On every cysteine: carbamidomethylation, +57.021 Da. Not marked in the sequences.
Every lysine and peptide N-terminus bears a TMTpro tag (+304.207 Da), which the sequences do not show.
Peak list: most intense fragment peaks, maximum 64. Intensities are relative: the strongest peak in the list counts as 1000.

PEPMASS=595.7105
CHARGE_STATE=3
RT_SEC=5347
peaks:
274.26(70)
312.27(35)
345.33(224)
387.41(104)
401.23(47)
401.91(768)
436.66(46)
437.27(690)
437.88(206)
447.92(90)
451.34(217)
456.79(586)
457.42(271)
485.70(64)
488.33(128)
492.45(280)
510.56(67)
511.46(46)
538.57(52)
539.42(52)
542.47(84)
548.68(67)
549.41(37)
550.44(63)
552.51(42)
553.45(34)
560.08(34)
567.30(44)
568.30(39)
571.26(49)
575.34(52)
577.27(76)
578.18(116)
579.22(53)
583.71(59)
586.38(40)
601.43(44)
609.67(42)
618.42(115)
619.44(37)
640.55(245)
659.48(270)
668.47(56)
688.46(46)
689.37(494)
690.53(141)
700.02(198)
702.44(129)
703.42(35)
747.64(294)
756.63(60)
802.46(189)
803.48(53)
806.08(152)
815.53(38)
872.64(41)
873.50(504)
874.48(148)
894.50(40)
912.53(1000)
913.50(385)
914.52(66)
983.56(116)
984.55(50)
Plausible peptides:
  AEIAIAPLTITLVR (prob. 99%)
Elemental formula: C76[13C]7H146N18[15N]2O22
Intensity explained: 74%
Backbone bonds with an ion: 11 of 13
Protein's organism: Homo sapiens
Precursor neutral mass: 1784.110 Da
Peak labels: 274.26 y2, 488.33 y4, 601.43 y5, 702.44 y6, 815.53 y7, 912.53 y8, 456.79 y8(2+), 983.56 y9, 492.45 y9(2+), 618.42 b3, 689.37 b4, 345.33 b4(2+), 802.46 b5, 401.91 b5(2+), 873.50 b6, 437.27 b6(2+), 542.47 b8(2+), 700.02 b11(2+), 756.63 b12(2+), 806.08 b13(2+), 894.50 y8-18, 447.92 y8-18(2+), 640.55 b10-18(2+), 747.64 b12-18(2+), 619.44 b3 iso1, 690.53 b4 iso1, 703.42 y6 iso1, 803.48 b5 iso1, 874.48 b6 iso1, 913.50 y8 iso1, 984.55 y9 iso1

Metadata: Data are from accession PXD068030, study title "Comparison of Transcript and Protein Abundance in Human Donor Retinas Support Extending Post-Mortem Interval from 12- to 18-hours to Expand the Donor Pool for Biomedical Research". The sample comes from Homo sapiens. The sample: material: retina (macular punch inferior to fovea); mixed in multiplex: post-mortem interval 12 h and 18 h, 7 donors; fraction: high pH fraction 31% acetonitrile. Digestion: trypsin. Spectra from Orbitrap Eclipse, fragmentation method CID. The fragment scans are low resolution (about ±0.5 m/z).